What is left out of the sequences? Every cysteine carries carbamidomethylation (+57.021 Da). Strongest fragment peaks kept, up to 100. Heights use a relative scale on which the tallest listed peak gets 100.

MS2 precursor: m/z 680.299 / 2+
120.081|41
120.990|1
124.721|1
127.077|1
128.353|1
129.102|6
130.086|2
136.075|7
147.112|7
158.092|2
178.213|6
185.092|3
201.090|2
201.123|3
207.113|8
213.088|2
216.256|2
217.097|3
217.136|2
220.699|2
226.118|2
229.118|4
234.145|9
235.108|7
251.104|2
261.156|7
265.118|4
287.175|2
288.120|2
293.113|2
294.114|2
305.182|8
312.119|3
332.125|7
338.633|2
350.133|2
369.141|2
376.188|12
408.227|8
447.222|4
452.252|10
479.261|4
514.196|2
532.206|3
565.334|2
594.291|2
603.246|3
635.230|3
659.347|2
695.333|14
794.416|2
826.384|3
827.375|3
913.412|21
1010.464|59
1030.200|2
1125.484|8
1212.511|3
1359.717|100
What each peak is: 120.081 imm. F, 129.102 y1-H2O, 130.086 y1-NH3, 147.112 y1, 185.092 int PS, 207.113 a2, 213.088 int DP, 217.097 b2-H2O, 235.108 b2, 261.156 y2, 288.120 int TDA, 332.125 b3-H2O, 350.133 b3, 408.227 y3, 479.261 y4, 532.206 int PSMTD, 594.291 y5, 603.246 int PSMTDA, 695.333 y6, 826.384 y7, 913.412 y8, 1010.464 y9, 1125.484 y10, 1212.511 y11
Sequence: FSDPSMTDAFNK
Confidence: 0.99
Lower-ranked matches: -
Formula: C59H86N14O21S
Theoretical neutral mass: 1358.5813 Da
Matched intensity: 51%
Protein: Uncharacterized protein LOC113502771 (LOC113502771, A0A7E5WHU1)
Residues: 323-334
Organism: Trichoplusia ni
Neutral mass: 1358.583 Da
Order taken from the database: none

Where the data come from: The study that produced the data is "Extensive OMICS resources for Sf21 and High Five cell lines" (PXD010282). The study's record names Spodoptera frugiperda and Trichoplusia ni. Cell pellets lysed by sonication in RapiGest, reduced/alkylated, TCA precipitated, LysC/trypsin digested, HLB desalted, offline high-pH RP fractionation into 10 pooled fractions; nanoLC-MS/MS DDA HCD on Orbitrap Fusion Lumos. Conditions of this sample: strain: High Five; material: cells; extract: tryptic peptides, high pH reversed-phase prefractionated; method: MaxQuant Andromeda peak list, HCD FTMS. Digestion: trypsin. Note that fragments of known charge are reported as if singly charged.